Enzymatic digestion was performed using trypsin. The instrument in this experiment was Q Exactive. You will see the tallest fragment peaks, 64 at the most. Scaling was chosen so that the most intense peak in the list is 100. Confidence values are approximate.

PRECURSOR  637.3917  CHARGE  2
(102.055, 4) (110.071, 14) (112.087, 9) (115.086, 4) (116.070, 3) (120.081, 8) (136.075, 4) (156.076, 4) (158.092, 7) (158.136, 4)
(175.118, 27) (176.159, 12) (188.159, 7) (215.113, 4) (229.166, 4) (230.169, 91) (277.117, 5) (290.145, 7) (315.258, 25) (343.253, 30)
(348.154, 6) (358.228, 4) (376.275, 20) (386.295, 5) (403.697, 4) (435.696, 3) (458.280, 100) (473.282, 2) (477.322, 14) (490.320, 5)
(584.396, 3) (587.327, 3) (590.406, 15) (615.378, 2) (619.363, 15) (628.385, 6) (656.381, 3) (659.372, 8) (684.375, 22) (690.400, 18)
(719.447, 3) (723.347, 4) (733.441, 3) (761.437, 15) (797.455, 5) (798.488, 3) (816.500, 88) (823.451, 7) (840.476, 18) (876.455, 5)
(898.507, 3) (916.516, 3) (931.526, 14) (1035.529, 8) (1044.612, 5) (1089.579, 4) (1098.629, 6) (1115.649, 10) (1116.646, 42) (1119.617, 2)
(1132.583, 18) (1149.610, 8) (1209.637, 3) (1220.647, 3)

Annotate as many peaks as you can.
376.28 is y1 +K[TMT6plex], 477.32 is y2 +T, 590.41 is y3 +L, 719.45 is y4 +E, 816.50 is y5 +P, 931.53 is y6 +D, 343.25 is b1 +[TMT6plex]-I, 458.28 is b2 +D, 684.38 is b4 +PE, 797.46 is b5 +L, 898.51 is b6 +T, 798.49 is y5-H2O, 315.26 is a1, 656.38 is a4, 628.39 is prec-H2O²⁺, 102.06 is immonium E, 230.17 is intact tag

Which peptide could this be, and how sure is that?
[TMT6plex]-IDPELTK[TMT6plex]
Estimated confidence: very high

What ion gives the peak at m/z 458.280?
At m/z 458.280 the ion is b2, which denotes the first 2 residues (ID), charge 1+.

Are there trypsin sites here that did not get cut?
It has none.

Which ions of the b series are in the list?
b1, b2, b4, b5 and b6.